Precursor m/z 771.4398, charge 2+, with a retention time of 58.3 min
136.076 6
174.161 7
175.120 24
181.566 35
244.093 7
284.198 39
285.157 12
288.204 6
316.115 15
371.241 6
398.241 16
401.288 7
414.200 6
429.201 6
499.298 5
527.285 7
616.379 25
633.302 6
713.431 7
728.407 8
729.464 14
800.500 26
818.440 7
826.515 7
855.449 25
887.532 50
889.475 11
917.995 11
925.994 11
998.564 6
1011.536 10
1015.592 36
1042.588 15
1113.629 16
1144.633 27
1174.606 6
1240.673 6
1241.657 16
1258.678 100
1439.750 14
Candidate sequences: {"IK(+42.01)NEQSALSQIIR": "99%"}
Molecular formula: C66H116N20O22; Theoretical neutral mass: 1540.8573 Da; Precursor error: +5.0 ppm; Intensity explained: 66%; Bond coverage: 10 of 12; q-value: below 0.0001; Taxon: Saccharomyces cerevisiae; Measured neutral mass: 1540.865 Da; Stretches of unproven order: I1-K2, S9-Q10
Fragment ions:
y1: 175.12
int(NE): 244.09
b2: 284.20
int(K(+42.01)N): 285.16
y2: 288.20
b3: 398.24
y3: 401.29
int(K(+42.01)NE): 414.20
y9-H2O++: 499.30
b4: 527.29
y5: 616.38
y6: 729.46
y7: 800.50
y8: 887.53
y9-NH3: 998.56
y9: 1015.59
y10: 1144.63
y11-H2O: 1240.67
y11-NH3: 1241.66
y11: 1258.68
Apparently also in the isolation window: DAEIASEITIQPVR (2+), giving b3 316.12, y3 371.24, b4 429.20, y6 713.43, y7 826.52, y9 1042.59, y10 1113.63

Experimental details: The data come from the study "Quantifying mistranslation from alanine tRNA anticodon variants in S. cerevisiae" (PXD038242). The sample derives from Saccharomyces cerevisiae. Experimental condition: material: cells; medium: medium lacking leucine and uracil. The proteins underwent trypsin digestion. The fragmentation method was HCD, and the measurements were made on Orbitrap Eclipse.